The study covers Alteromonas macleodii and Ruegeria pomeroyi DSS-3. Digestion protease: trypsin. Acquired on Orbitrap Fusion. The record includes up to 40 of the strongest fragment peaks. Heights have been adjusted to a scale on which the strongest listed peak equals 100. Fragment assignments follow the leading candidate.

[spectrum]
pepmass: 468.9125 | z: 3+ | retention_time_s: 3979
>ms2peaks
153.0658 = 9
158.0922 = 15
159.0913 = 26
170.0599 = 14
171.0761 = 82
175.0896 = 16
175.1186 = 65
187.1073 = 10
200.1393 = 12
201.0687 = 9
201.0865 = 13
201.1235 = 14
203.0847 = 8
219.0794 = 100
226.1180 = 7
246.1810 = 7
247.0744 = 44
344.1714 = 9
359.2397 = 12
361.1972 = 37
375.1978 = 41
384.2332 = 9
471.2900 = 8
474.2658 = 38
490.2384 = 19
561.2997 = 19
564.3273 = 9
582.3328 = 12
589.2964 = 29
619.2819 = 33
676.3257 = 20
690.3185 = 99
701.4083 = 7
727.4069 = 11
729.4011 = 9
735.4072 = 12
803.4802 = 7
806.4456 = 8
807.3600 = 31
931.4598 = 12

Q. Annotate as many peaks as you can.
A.
| m/z | ion |
|---|---|
| 158.09 | y1-NH3 |
| 175.12 | y1 |
| 200.14 | a2 |
| 375.20 | y3 |
| 384.23 | b3 |
| 474.27 | y4 |
| 564.33 | b5-H2O |
| 582.33 | b5 |
| 589.30 | y5 |
| 676.33 | y6 |
| 701.41 | a6 |
| 729.40 | b6 |
| 931.46 | b8 |

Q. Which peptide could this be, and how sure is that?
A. NLRPTFSDVAER
Estimated probability: 0.99
Not ruled out: none close

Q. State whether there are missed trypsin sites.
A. Zero.